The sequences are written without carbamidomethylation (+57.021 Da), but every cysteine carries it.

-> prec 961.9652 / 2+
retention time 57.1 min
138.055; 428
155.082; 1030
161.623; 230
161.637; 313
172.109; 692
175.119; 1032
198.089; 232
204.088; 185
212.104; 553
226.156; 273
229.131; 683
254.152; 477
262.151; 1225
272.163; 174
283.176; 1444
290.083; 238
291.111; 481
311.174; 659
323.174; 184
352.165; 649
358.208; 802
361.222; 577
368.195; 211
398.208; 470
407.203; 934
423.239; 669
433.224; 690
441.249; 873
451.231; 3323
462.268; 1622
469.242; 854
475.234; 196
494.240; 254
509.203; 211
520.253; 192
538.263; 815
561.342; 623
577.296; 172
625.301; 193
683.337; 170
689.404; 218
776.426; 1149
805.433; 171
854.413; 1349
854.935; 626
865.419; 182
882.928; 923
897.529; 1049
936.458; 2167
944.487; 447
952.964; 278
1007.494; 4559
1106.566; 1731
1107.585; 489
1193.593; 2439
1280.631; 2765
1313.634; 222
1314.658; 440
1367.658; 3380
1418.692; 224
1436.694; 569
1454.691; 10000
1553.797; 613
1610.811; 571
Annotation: 175.119 is y1, 262.151 is y2, 361.222 is y3, 462.268 is y4, 561.342 is y5, 689.404 is y6, 776.426 is y7, 936.458 is y8, 1007.494 is y9, 1106.566 is y10, 1193.593 is y11, 1280.631 is y12, 1367.658 is y13, 1454.691 is y14, 854.413 is y17^2+, 882.928 is y18^2+, 469.242 is b6, 1436.694 is y14-H2O, 198.089 is b3-H2O, 352.165 is b5-H2O, 451.231 is b6-H2O, 538.263 is b7-H2O, 625.301 is b8-H2O, 441.249 is a6, 952.964 is precursor-H2O^2+, 155.082 is internal GP, 212.104 is internal GPG, 254.152 is internal PGV, 311.174 is internal GPGV
Top candidate: GTGPGVSSSSVACSQVTVSR - near certain
PTMs: only the fixed ones; Formula: C76H131N25O31S; Error: -0.3 ppm; Backbone bonds with an ion: 16 of 19; Protein match: NOP protein chaperone 1 (Nopchap1, Q9CX66)

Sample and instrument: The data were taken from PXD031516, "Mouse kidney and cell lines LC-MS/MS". The sample originates from Mus musculus. Sample conditions: genotype: wild type. The proteins underwent trypsin digestion. Which fragmentation method? HCD.